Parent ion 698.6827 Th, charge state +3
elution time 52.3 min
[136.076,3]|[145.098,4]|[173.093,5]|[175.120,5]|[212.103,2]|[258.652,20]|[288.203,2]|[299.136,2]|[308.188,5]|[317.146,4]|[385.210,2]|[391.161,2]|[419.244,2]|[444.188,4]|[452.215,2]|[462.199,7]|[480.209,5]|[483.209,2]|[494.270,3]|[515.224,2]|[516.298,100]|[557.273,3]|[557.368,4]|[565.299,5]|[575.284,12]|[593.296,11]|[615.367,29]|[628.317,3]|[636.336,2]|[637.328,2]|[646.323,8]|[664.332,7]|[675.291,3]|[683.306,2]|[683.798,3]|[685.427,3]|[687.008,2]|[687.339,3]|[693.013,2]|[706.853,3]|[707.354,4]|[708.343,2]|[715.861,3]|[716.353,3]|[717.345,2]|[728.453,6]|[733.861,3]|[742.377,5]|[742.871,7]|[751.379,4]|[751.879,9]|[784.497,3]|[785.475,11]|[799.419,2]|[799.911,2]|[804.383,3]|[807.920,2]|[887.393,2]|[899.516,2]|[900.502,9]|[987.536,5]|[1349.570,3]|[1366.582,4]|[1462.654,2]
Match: ATGSYIAGTNGNSN(deam)GLVPMLR (confidence 98%)
Theoretical neutral mass: 2093.0212 Da
Bond coverage: 14 of 20
Protein match: Ribonucleoside-diphosphate reductase large subunit (RRM1, P23921)
Protein's organism: Homo sapiens
Measured neutral mass: 2093.026 Da
Residues whose order the peaks leave open: A1-T2, G3-S4, G8-N12
Interpreted peaks:
[136.076,3] imm. Y|[145.098,4] a2|[173.093,5] b2|[175.120,5] y1|[212.103,2] b3-H2O|[258.652,20] y4++|[288.203,2] y2|[299.136,2] b4-H2O|[308.188,5] y5++|[317.146,4] b4|[385.210,2] N(deam)GLV internal|[391.161,2] n/a|[419.244,2] y3|[444.188,4] n/a|[452.215,2] a5|[462.199,7] b5-H2O|[480.209,5] b5|[483.209,2] n/a|[494.270,3] y9++|[515.224,2] n/a|[516.298,100] y4|[557.273,3] n/a|[557.368,4] n/a|[565.299,5] a6|[575.284,12] b6-H2O|[593.296,11] b6|[615.367,29] y5|[628.317,3] y12-NH3++|[636.336,2] a7|[637.328,2] n/a|[646.323,8] b7-H2O|[664.332,7] b7|[675.291,3] n/a|[683.306,2] n/a|[683.798,3] n/a|[685.427,3] n/a|[687.008,2] n/a|[687.339,3] n/a|[693.013,2] prec-NH3+++|[706.853,3] y14-H2O++|[707.354,4] y14-NH3++|[708.343,2] n/a|[715.861,3] y14++|[716.353,3] n/a|[717.345,2] n/a|[728.453,6] y6|[733.861,3] n/a|[742.377,5] y15-H2O++|[742.871,7] y15-NH3++|[751.379,4] y15++|[751.879,9] n/a|[784.497,3] n/a|[785.475,11] y7|[799.419,2] n/a|[799.911,2] n/a|[804.383,3] b9-H2O|[807.920,2] y16++|[887.393,2] n/a|[899.516,2] n/a|[900.502,9] y8|[987.536,5] y9|[1349.570,3] b15-NH3|[1366.582,4] b15|[1462.654,2] b16-NH3

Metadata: Organism: Homo sapiens. Digestion was done with trypsin. The experiment used HCD for fragmentation.